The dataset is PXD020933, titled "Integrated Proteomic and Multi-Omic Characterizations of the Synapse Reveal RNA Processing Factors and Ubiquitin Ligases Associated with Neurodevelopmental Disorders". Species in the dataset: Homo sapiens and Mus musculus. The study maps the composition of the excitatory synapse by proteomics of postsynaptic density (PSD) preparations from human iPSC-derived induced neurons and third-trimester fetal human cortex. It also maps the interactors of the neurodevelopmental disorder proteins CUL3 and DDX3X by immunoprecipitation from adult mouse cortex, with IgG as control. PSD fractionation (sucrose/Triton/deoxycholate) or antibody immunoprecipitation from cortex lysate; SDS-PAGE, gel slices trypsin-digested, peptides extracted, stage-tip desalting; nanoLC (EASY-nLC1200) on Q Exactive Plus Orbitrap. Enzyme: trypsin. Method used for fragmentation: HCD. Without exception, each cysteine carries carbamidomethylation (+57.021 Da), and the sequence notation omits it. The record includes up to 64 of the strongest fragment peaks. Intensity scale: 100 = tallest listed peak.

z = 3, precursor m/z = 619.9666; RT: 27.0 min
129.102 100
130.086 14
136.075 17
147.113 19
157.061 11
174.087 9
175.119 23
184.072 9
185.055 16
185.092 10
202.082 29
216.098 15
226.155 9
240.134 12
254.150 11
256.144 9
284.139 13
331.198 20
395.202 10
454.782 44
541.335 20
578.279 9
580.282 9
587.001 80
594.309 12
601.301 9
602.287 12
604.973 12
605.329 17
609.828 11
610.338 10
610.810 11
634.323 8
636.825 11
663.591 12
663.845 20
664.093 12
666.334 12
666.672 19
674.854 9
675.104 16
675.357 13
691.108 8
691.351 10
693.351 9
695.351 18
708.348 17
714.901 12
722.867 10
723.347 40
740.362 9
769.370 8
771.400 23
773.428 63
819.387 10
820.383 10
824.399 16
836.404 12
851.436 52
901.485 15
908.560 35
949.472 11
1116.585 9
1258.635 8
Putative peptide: NSDPWAASQQPASSAGKR - confident
PTMs: none
Elemental formula: C77H120N26O28
Share of listed intensity explained: 23%
Cleavages seen: 10 of 17
Protein: Epsin-2 (EPN2, O95208)
Protein positions: 407-424
Organism: Homo sapiens
Stretches of unproven order: N1-S2, S8-Q9, P11-A12, S13-K17
Matched peaks: {"773.43": "y8", "202.08": "b2", "175.12": "y1", "771.40": "y15(2+)", "605.33": "y6", "185.06": "b2-NH3", "901.49": "y9", "216.10": "internal SAG", "594.31": "y12(2+)", "722.87": "y14(2+)", "820.38": "y16-NH3(2+)", "184.07": "b2-H2O", "1116.59": "y11", "174.09": "a2", "1258.64": "y13"}